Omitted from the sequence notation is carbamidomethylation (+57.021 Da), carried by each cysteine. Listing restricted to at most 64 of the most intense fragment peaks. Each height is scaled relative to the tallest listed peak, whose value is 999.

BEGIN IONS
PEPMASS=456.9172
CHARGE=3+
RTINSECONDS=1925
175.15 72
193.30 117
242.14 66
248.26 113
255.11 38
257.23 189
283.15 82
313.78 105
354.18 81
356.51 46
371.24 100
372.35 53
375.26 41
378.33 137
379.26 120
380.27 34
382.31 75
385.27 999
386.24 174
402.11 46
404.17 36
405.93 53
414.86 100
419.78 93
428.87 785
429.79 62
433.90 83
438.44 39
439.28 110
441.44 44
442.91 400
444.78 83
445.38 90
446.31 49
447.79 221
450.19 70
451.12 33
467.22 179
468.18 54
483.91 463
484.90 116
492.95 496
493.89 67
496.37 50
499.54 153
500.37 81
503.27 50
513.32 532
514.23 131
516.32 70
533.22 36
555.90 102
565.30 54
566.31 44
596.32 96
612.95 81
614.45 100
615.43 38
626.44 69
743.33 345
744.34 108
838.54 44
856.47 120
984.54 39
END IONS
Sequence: EELLEEIQPLR [high, 99%]
Elemental formula: C60H101N15O21 | Calculated mass: 1367.7296 Da | Precursor mass error: +0.1 ppm | Matched intensity: 72% | Residues whose order the peaks leave open: P9-L10
Identified fragments: 175.15 y1, 385.27 y3, 193.30 y3²⁺, 513.32 y4, 257.23 y4²⁺, 626.44 y5, 313.78 y5²⁺, 378.33 y6²⁺, 442.91 y7²⁺, 499.54 y8²⁺, 555.90 y9²⁺, 614.45 b5, 743.33 b6, 856.47 b7, 428.87 b7²⁺, 984.54 b8, 492.95 b8²⁺, 496.37 y4-NH3, 433.90 y7-H2O²⁺, 354.18 b3-H2O, 467.22 b4-H2O, 596.32 b5-H2O, 419.78 b7-H2O²⁺, 483.91 b8-H2O²⁺, 386.24 y3 13C, 468.18 b4-H2O 13C, 514.23 y4 13C, 615.43 b5 13C, 744.34 b6 13C

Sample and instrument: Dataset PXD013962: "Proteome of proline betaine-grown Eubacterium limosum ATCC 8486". The sample is from Eubacterium limosum. The sample: strain: ATCC 8486; material: cells; medium: defined medium with 50 mM proline betaine; treatment: growth substrate proline betaine. Proteolysis: trypsin. Source instrument: Orbitrap Fusion. Low-resolution MS/MS; allow 0.5 m/z on fragment masses.